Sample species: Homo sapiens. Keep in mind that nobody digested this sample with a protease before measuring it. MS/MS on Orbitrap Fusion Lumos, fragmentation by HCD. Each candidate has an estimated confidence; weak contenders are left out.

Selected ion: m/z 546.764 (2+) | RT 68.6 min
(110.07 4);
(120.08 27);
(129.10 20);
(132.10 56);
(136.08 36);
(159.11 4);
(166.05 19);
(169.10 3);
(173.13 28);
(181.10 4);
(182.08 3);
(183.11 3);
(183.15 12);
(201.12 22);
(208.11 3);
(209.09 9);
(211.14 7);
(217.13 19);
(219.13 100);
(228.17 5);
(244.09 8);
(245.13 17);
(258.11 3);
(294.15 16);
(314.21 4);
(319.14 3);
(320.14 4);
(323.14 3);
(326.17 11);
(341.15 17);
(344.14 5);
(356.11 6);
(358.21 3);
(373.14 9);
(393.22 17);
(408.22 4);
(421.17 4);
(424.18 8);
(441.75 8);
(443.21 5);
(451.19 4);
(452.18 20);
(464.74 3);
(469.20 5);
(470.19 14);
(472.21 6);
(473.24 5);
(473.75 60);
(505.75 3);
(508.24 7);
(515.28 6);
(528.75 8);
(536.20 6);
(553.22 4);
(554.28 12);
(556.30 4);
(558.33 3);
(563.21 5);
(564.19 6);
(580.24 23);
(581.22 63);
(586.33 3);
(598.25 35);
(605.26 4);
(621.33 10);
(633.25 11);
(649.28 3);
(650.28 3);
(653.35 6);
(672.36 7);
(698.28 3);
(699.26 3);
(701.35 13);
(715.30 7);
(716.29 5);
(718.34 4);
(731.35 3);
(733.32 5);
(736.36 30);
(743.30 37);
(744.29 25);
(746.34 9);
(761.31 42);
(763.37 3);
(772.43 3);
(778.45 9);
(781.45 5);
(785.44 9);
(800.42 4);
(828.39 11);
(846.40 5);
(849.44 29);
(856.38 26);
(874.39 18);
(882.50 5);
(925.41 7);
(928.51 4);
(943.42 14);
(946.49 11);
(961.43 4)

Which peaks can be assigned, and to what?
219.13 [y2], 581.22 [b5-NH3], 132.10 [y1], 761.31 [b6], 743.30 [b6-H2O], 136.08 [imm Y], 598.25 [b5], 856.38 [b7-H2O], 580.24 [b5-H2O], 201.12 [y2-H2O], 452.18 [b4-NH3], 874.39 [b7], 341.15 [b3], 470.19 [int PDQE], 943.42 [b8-H2O], 633.25 [int PDQEY], 373.14 [int DQE], 209.09 [b2-NH3], 746.34 [int PDQEYL], 244.09 [int DQ], 536.20 [int DQEY], 733.32 [a6], 846.40 [a7], 469.20 [b4], 451.19 [b4-H2O], 421.17 [int QEY], 314.21 [y3-H2O], 961.43 [b8], 258.11 [int QE], 323.14 [b3-H2O], 208.11 [b2-H2O]

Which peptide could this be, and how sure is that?
QPDQEYLSL - firm, 99%
Likely interfering peptide: FPLDLDVKM[+15.9949], 2+, precursor 547.28. Ions: 166.05 [y1], 245.13 [b2], 294.15 [y2], 358.21 [b3], 393.22 [y3], 473.24 [b4], 508.24 [y4], 586.33 [b5], 621.33 [y5], 701.35 [b6], 736.36 [y6], 800.42 [b7], 849.44 [y7], 928.51 [b8], 946.49 [y8]